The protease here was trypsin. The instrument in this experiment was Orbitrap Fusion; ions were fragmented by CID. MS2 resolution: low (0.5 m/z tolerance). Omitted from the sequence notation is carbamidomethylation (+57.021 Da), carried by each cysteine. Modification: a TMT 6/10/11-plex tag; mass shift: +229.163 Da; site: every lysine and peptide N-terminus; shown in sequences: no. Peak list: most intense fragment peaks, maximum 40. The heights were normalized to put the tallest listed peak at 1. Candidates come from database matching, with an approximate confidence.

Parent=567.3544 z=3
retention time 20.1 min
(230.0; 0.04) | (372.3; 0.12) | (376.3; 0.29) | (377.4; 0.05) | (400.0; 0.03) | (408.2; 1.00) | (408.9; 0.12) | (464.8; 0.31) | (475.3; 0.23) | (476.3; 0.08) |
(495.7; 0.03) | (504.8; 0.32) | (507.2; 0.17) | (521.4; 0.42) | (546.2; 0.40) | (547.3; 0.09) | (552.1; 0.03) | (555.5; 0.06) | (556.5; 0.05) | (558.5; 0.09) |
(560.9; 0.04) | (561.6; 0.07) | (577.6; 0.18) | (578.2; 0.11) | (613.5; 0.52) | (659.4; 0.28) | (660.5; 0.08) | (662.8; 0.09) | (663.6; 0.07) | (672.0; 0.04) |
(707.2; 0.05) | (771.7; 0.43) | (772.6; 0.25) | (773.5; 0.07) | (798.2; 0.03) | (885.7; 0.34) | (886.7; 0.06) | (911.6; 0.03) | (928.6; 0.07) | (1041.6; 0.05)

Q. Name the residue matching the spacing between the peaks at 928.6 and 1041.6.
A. gap=113.0; residue=leucine or isoleucine (L/I); residue mass=113.1

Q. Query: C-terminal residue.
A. K = lysine.

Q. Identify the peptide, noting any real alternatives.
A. GREQDLILAVK [99%]

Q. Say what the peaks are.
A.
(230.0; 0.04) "unknown" | (372.3; 0.12) "unknown" | (376.3; 0.29) "y1+" | (377.4; 0.05) "y1+ M+1" | (400.0; 0.03) "unknown" | (408.2; 1.00) "b5++" | (408.9; 0.12) "unknown" | (464.8; 0.31) "b6++" | (475.3; 0.23) "y2+" | (476.3; 0.08) "y2+ M+1" |
(495.7; 0.03) "unknown" | (504.8; 0.32) "unknown" | (507.2; 0.17) "unknown" | (521.4; 0.42) "b7++" | (546.2; 0.40) "y3+" | (547.3; 0.09) "y3+ M+1" | (552.1; 0.03) "unknown" | (555.5; 0.06) "unknown" | (556.5; 0.05) "unknown" | (558.5; 0.09) "unknown" |
(560.9; 0.04) "unknown" | (561.6; 0.07) "p-H2O+++" | (577.6; 0.18) "b8++" | (578.2; 0.11) "unknown" | (613.5; 0.52) "b9++" | (659.4; 0.28) "y4+" | (660.5; 0.08) "y4+ M+1" | (662.8; 0.09) "b10++" | (663.6; 0.07) "unknown" | (672.0; 0.04) "unknown" |
(707.2; 0.05) "unknown" | (771.7; 0.43) "unknown" | (772.6; 0.25) "unknown" | (773.5; 0.07) "unknown" | (798.2; 0.03) "unknown" | (885.7; 0.34) "y6+" | (886.7; 0.06) "y6+ M+1" | (911.6; 0.03) "unknown" | (928.6; 0.07) "b6+" | (1041.6; 0.05) "b7+"

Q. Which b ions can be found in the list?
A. b5, b6, b7, b8, b9 and b10.

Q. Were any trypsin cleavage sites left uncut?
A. Cleavage did not occur after R2; the total is 1.